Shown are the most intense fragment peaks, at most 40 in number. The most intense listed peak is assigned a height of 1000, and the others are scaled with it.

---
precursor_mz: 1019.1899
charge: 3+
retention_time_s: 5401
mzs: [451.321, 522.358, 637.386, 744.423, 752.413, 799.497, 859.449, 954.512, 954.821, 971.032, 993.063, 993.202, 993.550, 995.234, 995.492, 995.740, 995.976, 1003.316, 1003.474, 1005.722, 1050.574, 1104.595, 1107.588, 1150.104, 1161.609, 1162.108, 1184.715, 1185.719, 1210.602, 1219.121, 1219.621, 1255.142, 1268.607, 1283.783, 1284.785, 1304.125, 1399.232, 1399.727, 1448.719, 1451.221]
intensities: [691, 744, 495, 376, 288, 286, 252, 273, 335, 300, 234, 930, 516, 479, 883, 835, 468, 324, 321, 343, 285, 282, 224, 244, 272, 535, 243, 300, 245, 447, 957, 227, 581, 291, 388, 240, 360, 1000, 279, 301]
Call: [+304.2071]-NIET[+79.9663]DDEEETLVVK[+304.2071]DDAK[+304.2071], 90%
Mods: a TMTpro tag on the N-terminus, phosphorylation on T4, a TMTpro tag on K14 and a TMTpro tag on K18
Error: +0.4 ppm
Share of listed intensity explained: 25%
Bond coverage: 7 of 17
Protein: Mature parasite-infected erythrocyte surface antigen (PF3D7_0500800, Q8I492)
Residues the ladder does not order: N1-T4, D5-V12
Interpreted peaks: 451.321 is y1, 522.358 is y2, 637.386 is y3, 744.423 is b4-H3PO4, 752.413 is y4, 859.449 is b5-H3PO4, 1107.588 is y14^2+, 1184.715 is y5, 1185.719 is y5 M+1, 1283.783 is y6, 1284.785 is y6 M+1

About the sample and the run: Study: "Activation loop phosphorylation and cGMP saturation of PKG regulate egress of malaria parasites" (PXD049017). Taxon: Plasmodium falciparum 3D7. Sample conditions: strain: 3D7; material: schizonts; treatment: compound 2 for 2 h then washout for 15 min; extract: phosphopeptides (SMOAC TiO2 and Fe-NTA), high pH reversed-phase fraction; tmt mix: PKG-GFP control, pkg T695A and pkg T695E lines (rapamycin treated), 3 biological x 2 technical replicates; fraction: 4. The proteins underwent trypsin digestion. The mass spectrometer used was Orbitrap Eclipse, with CID as the fragmentation method.